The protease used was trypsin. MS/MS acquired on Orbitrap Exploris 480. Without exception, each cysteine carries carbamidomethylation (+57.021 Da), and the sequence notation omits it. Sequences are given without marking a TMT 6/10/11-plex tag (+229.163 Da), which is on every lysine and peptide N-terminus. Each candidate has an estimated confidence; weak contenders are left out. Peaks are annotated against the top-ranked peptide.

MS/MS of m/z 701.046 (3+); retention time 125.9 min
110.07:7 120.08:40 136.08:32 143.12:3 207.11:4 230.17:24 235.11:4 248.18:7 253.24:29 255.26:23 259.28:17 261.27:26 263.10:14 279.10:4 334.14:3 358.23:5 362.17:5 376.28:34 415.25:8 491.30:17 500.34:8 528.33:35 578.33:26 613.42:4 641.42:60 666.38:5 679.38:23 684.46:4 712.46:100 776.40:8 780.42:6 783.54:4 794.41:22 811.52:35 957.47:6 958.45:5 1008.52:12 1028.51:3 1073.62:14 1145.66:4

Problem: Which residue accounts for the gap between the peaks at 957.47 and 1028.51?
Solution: Subtraction gives 71.04, which matches the residue mass of alanine (A) (71.04).

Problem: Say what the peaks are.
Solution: immonium F (120.08), immonium Y (136.08), internal AY-CO (207.11), cleaved tag (230.17), internal AY (235.11), internal FD (263.10), internal YD (279.10), internal FDA (334.14), b1 (358.23), internal VFD (362.17), y1 (376.28), b2 (415.25), y2 (491.30), a3 (500.34), b3 (528.33), y3 (578.33), a4 (613.42), b4 (641.42), y4 (679.38), a5 (684.46), b5 (712.46), y5-H2O (776.40), y5 (794.41), b6 (811.52), y6 (957.47), y7 (1028.51), b8 (1073.62)

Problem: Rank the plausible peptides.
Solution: QGLLAVFDAYDTSDK
Match confidence: very high, 99%
Could also be: none

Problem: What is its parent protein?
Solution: Laminin subunit alpha-1 (Lama1, P19137), residues 2405 to 2419.